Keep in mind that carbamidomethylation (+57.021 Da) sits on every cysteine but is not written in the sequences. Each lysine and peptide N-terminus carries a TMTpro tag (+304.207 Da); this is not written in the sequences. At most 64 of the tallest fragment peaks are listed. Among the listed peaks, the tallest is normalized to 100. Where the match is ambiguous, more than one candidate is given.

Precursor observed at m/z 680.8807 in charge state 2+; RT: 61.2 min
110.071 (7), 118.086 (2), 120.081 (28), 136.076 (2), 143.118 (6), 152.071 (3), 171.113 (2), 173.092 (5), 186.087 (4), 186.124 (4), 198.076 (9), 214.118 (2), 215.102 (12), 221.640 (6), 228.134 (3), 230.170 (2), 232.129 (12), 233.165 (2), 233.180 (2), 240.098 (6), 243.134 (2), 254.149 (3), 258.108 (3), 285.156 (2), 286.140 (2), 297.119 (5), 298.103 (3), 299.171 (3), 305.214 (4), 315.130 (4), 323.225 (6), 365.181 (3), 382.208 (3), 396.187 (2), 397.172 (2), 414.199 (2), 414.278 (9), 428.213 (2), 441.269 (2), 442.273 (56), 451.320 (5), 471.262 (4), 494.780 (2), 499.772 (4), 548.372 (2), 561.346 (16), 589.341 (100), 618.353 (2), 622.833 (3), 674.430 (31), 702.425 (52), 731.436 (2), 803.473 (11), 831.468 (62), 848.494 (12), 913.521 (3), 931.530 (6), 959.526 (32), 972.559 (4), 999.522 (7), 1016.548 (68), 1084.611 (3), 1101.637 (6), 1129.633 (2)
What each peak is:
| m/z | ion |
|---|---|
| 118.086 | y1 |
| 232.129 | y2 |
| 442.273 | b1 |
| 589.341 | b2 |
| 702.425 | b3 |
| 831.468 | b4 |
| 959.526 | b5 |
| 1016.548 | b6 |
| 1129.633 | b7 |
| 214.118 | y2-H2O |
| 215.102 | y2-NH3 |
| 471.262 | b5-H2O^2 |
| 999.522 | b6-NH3 |
| 499.772 | b6-H2O^2 |
| 414.278 | a1 |
| 561.346 | a2 |
| 674.430 | a3 |
| 803.473 | a4 |
| 931.530 | a5 |
| 1101.637 | a7 |
| 143.118 | internal GI-CO |
| 171.113 | internal GI |
| 186.087 | internal QG |
| 228.134 | internal IN |
| 240.098 | internal EQ-H2O |
| 243.134 | internal IE |
| 258.108 | internal EQ |
| 285.156 | internal GIN |
| 297.119 | internal EQG-H2O |
| 299.171 | internal QGI |
| 315.130 | internal EQG |
| 428.213 | internal IEQG |
| 110.071 | H immonium |
| 120.081 | F immonium |
| 305.214 | tag ion |
Match: HFIEQGINV
Assignment confidence: 0.99
Molecular formula: C56[13C]7H98N14[15N]2O17 | Theoretical neutral mass: 1359.7471 Da | Mass error: -0.2 ppm | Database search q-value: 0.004 | Measured neutral mass: 1359.747 Da | Specificity: one end was not made by the enzyme | Residues the ladder does not order: none

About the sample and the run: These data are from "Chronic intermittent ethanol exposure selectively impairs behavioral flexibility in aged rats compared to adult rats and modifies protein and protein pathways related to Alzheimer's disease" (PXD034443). Organism(s): Rattus norvegicus. Experimental condition: material: hippocampus; time: aged (70 weeks old at start); tmt mix: ethanol gavage and water gavage rats; fraction: 24. Proteins were cut into peptides with trypsin. The instrument used was Q Exactive HF.